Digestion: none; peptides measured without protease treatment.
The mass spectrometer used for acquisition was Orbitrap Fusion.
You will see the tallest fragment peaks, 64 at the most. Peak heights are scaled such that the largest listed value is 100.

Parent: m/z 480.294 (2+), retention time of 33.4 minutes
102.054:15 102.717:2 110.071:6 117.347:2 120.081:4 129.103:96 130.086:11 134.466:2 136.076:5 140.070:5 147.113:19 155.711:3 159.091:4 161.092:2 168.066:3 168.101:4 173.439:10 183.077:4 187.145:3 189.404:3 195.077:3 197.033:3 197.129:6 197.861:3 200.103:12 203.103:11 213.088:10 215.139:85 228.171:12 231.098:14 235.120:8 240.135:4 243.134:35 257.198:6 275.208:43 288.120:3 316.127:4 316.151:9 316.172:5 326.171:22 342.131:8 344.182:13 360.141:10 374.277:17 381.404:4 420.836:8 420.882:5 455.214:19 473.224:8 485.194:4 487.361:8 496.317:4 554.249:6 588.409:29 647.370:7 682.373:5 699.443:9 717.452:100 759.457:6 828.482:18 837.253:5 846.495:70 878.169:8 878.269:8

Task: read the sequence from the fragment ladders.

Converting the precursor at m/z 480.294 (2+) to neutral mass gives 958.573 Da.

With water plus a proton (19.018) as the starting point, the y ladder from the C-terminus reads:
y1 147.113: +128.095 = K
y2 275.208: +128.095 = K
y3 374.277: +99.069 = V
y4 487.361: +113.084 = L/I
y5 588.409: +101.048 = T
y6 717.452: +129.043 = E
y7 846.495: +129.043 = E
The last y ion falls 113.09 short of MH+, which corresponds to L/I

With a proton (1.007) as the starting point, the b ladder from the N-terminus reads:
b2 243.134: +242.127 = a gap that fits E + L/I, or K + N (order open)
b4 473.224: +230.090 = a gap that fits E + T, or M + V (order open)

We match the spectrum to LEETLVKK, calculated mass 958.570 Da. The steps do not tell L from I, so the letters chosen there are not shown by the ladders.

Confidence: very strong
Peak identities: E immonium 102.05; y1-H2O 129.10; y1-NH3 130.09; y1 147.11; ET-CO internal 203.10; ET-H2O internal 213.09; a2 215.14; VK internal 228.17; ET internal 231.10; b2 243.13; y2-H2O 257.20; y2 275.21; EET-H2O internal 342.13; a3 344.18; EET internal 360.14; y3 374.28; b4-H2O 455.21; b4 473.22; y4 487.36; y5 588.41; y6-H2O 699.44; y6 717.45; y7-H2O 828.48; y7 846.50